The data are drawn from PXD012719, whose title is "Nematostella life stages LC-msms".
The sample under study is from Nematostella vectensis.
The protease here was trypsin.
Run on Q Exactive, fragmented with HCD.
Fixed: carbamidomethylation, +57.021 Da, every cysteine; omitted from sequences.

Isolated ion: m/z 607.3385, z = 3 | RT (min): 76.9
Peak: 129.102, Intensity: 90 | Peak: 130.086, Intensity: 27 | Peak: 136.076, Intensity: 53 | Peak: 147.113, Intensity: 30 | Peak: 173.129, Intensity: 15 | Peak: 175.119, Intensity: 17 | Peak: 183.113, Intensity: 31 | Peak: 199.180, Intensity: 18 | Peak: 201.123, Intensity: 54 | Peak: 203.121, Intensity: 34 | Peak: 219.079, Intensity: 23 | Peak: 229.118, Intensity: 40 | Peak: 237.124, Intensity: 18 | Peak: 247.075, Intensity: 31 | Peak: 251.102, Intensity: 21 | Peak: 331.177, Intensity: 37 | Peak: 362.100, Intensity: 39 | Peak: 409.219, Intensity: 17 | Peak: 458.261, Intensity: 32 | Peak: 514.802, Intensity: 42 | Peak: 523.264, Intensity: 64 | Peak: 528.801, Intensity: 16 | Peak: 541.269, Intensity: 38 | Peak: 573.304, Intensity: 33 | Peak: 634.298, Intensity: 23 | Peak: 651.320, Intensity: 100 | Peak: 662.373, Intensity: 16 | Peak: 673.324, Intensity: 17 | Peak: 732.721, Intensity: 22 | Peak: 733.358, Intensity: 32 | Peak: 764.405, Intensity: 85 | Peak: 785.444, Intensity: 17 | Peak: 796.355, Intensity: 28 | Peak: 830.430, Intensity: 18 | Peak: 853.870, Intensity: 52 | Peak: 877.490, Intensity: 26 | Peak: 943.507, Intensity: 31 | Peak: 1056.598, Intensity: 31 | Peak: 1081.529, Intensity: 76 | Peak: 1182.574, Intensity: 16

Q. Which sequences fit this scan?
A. KLSKEDELLLQNFSR
Estimated confidence: 90%

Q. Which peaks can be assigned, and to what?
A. {"175.119": "y1+", "409.219": "y3+", "458.261": "internal LSKE", "523.264": "y4+", "528.801": "b9++", "634.298": "y5-NH3+", "651.320": "y5+", "764.405": "y6+", "830.430": "b7+", "877.490": "y7+", "943.507": "b8+", "1056.598": "b9+"}

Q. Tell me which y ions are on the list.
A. y1, y3, y4, y5, y6 and y7.

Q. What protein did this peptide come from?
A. Translocon-associated protein subunit gamma (NEMVEDRAFT_v1g243762, A7S9J2), residues 6 to 20.